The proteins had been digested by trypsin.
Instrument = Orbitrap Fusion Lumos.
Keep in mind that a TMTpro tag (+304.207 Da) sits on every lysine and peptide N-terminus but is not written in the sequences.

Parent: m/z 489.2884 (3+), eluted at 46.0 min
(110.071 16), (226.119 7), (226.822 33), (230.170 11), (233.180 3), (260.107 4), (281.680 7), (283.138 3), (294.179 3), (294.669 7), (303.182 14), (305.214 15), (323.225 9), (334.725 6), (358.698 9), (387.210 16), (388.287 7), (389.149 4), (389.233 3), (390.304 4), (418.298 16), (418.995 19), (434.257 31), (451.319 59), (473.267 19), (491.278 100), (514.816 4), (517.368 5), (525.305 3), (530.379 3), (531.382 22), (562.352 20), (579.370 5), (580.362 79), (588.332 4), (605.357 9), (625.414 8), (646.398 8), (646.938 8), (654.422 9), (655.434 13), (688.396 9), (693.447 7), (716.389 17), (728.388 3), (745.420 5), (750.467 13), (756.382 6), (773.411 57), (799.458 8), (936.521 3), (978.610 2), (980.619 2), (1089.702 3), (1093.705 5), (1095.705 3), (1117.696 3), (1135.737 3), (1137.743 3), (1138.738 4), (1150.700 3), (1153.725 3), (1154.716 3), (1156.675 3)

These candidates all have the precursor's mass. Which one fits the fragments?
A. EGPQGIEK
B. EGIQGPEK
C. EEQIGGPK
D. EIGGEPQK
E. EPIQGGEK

The answer is A.

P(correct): 0.99
What each peak is:
internal-PQ	226.119
y2-H2O^2+	281.680
internal-GPQ	283.138
intact tag	305.214
b1	434.257
y1	451.319
b2-H2O	473.267
b2	491.278
y2-H2O	562.352
y2	580.362
b3	588.332
a4	688.396
y3	693.447
b4	716.389
a5	745.420
y4	750.467
b5-NH3	756.382
b5	773.411